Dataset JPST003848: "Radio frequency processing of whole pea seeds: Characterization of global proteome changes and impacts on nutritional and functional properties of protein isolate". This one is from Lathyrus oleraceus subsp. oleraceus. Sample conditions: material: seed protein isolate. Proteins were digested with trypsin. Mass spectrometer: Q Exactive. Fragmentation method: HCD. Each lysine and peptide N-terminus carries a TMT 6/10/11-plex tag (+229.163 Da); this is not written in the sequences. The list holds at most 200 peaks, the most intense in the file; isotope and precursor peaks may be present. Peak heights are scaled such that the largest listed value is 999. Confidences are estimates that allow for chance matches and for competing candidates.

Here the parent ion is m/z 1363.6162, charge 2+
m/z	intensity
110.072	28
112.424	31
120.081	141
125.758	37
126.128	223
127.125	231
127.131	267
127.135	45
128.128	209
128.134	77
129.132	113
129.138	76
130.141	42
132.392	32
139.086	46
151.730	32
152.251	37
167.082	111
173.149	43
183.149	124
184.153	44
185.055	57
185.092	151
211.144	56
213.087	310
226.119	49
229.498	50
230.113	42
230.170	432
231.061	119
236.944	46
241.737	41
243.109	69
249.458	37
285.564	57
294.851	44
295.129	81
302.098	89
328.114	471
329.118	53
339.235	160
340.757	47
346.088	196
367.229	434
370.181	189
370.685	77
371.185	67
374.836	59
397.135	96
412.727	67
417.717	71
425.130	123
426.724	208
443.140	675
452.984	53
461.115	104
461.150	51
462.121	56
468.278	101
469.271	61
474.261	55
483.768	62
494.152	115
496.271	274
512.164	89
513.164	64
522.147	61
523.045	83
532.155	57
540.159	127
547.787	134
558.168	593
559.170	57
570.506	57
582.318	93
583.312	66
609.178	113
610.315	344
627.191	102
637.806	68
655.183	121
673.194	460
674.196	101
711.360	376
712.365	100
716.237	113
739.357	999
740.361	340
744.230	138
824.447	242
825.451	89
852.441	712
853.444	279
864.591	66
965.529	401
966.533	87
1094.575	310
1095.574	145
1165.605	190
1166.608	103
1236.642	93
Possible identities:
- HENEILEAANQPLPDDDDDAFE: 45%
- HENEIIEAANQPLPDDDDDAFE: 45%
Measured neutral mass: 2725.218 Da
Ion assignments under the best match: 110.07 [imm H] | 120.08 [imm F] | 126.13 [tag reporter] | 127.13 [tag reporter] | 127.13 [tag reporter] | 127.14 [tag reporter] | 128.13 [tag reporter] | 128.13 [tag reporter] | 129.13 [tag reporter] | 129.14 [tag reporter] | 130.14 [tag reporter] | 230.17 [tag ion] | 295.13 [y2] | 302.10 [DDA internal] | 328.11 [PDD internal] | 329.12 [PDD internal M+1] | 339.24 [a1] | 346.09 [DDD internal] | 367.23 [b1] | 443.14 [PDDD internal] | 461.12 [DDDD internal] | 462.12 [DDDD internal M+1] | 468.28 [a2] | 496.27 [b2] | 558.17 [PDDDD internal] | 559.17 [PDDDD internal M+1] | 582.32 [a3] | 610.32 [b3] | 673.19 [PDDDDD internal] | 674.20 [PDDDDD internal M+1] | 711.36 [a4] | 712.37 [a4 M+1] | 739.36 [b4] | 740.36 [b4 M+1] | 824.45 [a5] | 825.45 [a5 M+1] | 852.44 [b5] | 853.44 [b5 M+1] | 965.53 [b6] | 966.53 [b6 M+1] | 1094.58 [b7] | 1095.57 [b7 M+1] | 1165.61 [b8] | 1166.61 [b8 M+1] | 1236.64 [b9]